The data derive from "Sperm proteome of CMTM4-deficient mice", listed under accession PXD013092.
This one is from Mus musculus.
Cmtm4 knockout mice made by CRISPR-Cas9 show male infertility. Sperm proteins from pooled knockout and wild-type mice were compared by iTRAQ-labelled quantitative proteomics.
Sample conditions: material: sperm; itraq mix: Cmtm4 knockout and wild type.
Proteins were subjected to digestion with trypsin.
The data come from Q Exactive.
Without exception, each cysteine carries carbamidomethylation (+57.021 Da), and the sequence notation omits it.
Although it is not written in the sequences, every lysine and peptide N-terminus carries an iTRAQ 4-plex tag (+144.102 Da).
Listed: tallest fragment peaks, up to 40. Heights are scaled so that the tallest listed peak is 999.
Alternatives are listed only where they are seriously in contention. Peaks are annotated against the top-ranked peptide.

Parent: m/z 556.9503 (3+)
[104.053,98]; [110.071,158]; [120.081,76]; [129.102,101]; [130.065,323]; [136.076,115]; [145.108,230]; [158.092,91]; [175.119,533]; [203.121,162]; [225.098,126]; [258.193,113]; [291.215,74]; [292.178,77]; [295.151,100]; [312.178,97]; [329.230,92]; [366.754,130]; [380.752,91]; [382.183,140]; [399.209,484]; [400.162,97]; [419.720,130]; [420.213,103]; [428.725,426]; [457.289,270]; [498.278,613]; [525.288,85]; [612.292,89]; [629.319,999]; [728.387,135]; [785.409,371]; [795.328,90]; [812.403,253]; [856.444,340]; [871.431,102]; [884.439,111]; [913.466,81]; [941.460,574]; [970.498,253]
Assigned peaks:
* 175.119 = y1
* 312.178 = y2
* 399.209 = y3
* 498.278 = y4
* 629.319 = y5
* 728.387 = y6
* 785.409 = y7
* 258.193 = b1
* 329.230 = b2
* 457.289 = b3
* 884.439 = b7
* 941.460 = b8
* 158.092 = y1-NH3
* 295.151 = y2-NH3
* 382.183 = y3-NH3
* 612.292 = y5-NH3
* 856.444 = a7
* 913.466 = a8
* 225.098 = int SH
* 104.053 = immonium M
* 110.071 = immonium H
* 145.108 = tag ion
Assignment: LAQSN[Ammonia-loss]GWGVMVSHR
Certainty: 70%
Measured neutral mass: 1667.829 Da